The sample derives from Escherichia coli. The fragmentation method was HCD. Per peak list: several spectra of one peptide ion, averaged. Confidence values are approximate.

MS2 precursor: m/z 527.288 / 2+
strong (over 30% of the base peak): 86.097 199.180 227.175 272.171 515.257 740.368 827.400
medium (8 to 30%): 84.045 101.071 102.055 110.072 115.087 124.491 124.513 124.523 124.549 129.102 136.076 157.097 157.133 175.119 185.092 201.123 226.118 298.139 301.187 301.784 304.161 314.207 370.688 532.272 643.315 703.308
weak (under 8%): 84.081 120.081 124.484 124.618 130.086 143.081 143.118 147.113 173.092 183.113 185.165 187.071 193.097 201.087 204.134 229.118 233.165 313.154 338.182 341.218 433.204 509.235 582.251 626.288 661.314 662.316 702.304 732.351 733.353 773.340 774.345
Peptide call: LISPQGGEPR 0.99
Modified residues: none
Calculated monoisotopic mass: 1052.5615 Da
Matched intensity: 61%
Cleavages seen: 6 of 9
Peak assignments:
y1 175.119
y2 272.171
y5 515.257
y6 643.315
y7 740.368
y7++ 370.688
y8 827.400
b2 227.175
b3 314.207
y6-NH3 626.288
y6-H2O++ 313.154
a2 199.180
int. SP-CO 157.097
int. IS-H2O 183.113
int. SP 185.092
int. GE 187.071
int. IS 201.123
int. PQ 226.118
E-H2O immonium 84.045
L/I immonium 86.097
Q immonium 101.071
E immonium 102.055